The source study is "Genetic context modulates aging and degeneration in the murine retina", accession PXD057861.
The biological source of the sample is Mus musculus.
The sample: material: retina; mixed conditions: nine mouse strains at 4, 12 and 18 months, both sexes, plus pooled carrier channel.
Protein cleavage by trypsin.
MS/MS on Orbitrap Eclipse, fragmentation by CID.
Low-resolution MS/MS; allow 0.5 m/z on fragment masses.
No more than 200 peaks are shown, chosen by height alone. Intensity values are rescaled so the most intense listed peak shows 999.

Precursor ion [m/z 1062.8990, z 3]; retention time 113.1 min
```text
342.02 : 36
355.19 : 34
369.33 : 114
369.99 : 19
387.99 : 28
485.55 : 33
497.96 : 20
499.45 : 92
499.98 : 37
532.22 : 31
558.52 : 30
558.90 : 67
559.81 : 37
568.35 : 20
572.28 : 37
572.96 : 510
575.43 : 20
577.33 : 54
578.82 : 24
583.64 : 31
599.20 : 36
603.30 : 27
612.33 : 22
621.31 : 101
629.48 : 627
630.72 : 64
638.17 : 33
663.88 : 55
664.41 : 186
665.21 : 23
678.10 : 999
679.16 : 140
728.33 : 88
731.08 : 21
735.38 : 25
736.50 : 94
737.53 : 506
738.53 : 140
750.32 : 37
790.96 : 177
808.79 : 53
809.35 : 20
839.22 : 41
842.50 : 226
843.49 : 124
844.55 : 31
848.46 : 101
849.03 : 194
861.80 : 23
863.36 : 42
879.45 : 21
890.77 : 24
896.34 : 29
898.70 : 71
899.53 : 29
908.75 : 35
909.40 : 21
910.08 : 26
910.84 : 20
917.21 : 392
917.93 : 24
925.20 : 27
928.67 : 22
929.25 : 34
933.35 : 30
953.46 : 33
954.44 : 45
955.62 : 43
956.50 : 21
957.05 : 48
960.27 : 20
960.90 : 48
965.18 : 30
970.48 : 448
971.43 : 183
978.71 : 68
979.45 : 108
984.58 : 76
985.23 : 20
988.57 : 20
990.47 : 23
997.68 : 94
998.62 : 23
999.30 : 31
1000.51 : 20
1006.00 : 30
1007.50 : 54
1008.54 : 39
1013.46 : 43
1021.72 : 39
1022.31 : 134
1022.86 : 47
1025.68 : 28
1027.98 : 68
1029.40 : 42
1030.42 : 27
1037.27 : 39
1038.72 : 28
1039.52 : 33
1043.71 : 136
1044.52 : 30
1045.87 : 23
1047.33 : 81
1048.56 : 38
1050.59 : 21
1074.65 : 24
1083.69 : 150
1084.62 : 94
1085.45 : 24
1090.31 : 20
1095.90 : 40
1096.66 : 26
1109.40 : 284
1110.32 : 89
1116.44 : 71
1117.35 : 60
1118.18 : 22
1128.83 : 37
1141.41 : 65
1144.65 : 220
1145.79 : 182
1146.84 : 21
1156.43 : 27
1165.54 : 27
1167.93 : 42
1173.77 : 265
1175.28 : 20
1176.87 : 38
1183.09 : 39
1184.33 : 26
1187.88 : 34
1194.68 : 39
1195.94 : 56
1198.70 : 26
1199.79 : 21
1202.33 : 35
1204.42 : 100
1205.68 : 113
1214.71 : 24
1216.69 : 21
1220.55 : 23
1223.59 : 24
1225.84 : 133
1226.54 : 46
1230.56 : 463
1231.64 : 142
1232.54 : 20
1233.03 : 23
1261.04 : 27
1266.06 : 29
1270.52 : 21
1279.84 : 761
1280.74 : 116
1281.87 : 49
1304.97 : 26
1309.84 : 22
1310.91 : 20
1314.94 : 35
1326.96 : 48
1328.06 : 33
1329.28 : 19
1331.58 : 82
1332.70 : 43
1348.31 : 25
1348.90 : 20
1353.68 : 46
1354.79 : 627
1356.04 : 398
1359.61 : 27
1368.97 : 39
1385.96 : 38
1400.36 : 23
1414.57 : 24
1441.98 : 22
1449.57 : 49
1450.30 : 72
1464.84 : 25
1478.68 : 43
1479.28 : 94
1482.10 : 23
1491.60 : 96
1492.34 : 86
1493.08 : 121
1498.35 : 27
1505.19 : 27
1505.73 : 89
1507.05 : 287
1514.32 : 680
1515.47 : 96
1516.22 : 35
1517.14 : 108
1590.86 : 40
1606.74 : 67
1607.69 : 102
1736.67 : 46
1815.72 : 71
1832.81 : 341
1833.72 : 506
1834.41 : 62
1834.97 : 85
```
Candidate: [TMTpro]-K[TMTpro]PYFPIPEDC[Carbamidomethyl]TFIQNVPLEDR (confidence 99%)
Modified residues: a TMTpro tag on the N-terminus, a TMTpro tag on K1 and carbamidomethylation on C10 | Formula: C134[13C]14H226N30[15N]4O41S | Error: +1.1 ppm | Cleavages seen: 16 of 20 | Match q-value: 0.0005 | Protein match: Heterogeneous nuclear ribonucleoprotein U (Hnrnpu, Q8VEK3) | Location: 440-460 | Precursor neutral mass: 3185.675 Da
Labelled peaks:
532.22: y4
629.48: y5
728.33: y6
842.50: y7
970.48: y8
1083.69: y9
1230.56: y10
1331.58: y11
1491.60: y12
1606.74: y13
1832.81: y15
917.21: y15^2+
1022.31: y17^2+
1225.84: y20^2+
737.53: b1
369.33: b1^2+
997.68: b3
499.45: b3^2+
1144.65: b4
572.96: b4^2+
621.31: b5^2+
1354.79: b6
678.10: b6^2+
790.96: b8^2+
848.46: b9^2+
979.45: b11^2+
1109.40: b13^2+
1279.84: b16^2+
1507.05: b20^2+
1043.71: b12-18^2+
738.53: b1 isotope
843.49: y7 isotope
971.43: y8 isotope
998.62: b3 isotope
1084.62: y9 isotope
1145.79: b4 isotope
1231.64: y10 isotope
1332.70: y11 isotope